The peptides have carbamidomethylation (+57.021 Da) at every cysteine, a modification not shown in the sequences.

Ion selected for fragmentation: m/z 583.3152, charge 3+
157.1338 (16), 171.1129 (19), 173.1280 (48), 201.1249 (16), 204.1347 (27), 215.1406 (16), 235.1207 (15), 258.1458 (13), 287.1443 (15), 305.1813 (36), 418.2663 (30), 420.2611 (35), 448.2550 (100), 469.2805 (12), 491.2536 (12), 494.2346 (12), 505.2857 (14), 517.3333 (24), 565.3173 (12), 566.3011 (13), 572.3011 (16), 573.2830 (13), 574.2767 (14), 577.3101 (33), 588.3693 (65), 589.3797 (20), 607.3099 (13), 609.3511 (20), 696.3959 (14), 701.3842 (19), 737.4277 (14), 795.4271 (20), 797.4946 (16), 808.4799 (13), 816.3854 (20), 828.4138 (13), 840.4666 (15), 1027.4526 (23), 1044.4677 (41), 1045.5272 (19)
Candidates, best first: {"QDLPHIENGGVAVLTGK": "very likely, 90%"}
Calculated monoisotopic mass: 1746.9264 Da
Error: -1.5 ppm
Explained intensity: 38%
Bonds covered: 5 of 16
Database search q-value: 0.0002
Precursor neutral mass: 1746.924 Da
Peptide ends: one end was not made by the enzyme
Ion assignments:
157.1338 16 ?
171.1129 19 ?
173.1280 48 ?
201.1249 16 y4-NH3^2
204.1347 27 y2
215.1406 16 ?
235.1207 15 ?
258.1458 13 ?
287.1443 15 b5-H2O^2
305.1813 36 y3
418.2663 30 y4
420.2611 35 ?
448.2550 100 ?
469.2805 12 ?
491.2536 12 ?
494.2346 12 b9-NH3^2
505.2857 14 ?
517.3333 24 y5
565.3173 12 ?
566.3011 13 ?
572.3011 16 ?
573.2830 13 b5-H2O
574.2767 14 ?
577.3101 33 p-H2O^3
588.3693 65 y6
589.3797 20 ?
607.3099 13 b12-H2O^2
609.3511 20 ?
696.3959 14 ?
701.3842 19 ?
737.4277 14 ?
795.4271 20 ?
797.4946 16 ?
808.4799 13 ?
816.3854 20 b7-NH3
828.4138 13 ?
840.4666 15 ?
1027.4526 23 ?
1044.4677 41 b10-NH3
1045.5272 19 ?

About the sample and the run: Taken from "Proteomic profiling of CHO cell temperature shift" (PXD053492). The sample was sourced from Cricetulus griseus. Sample details: strain: CHO-K1 (monoclonal antibody producing); material: cells; medium: SFM-II; treatment: 37 °C (no shift). Peptides were produced with trypsin as the protease. MS/MS on Orbitrap Eclipse, fragmentation by HCD.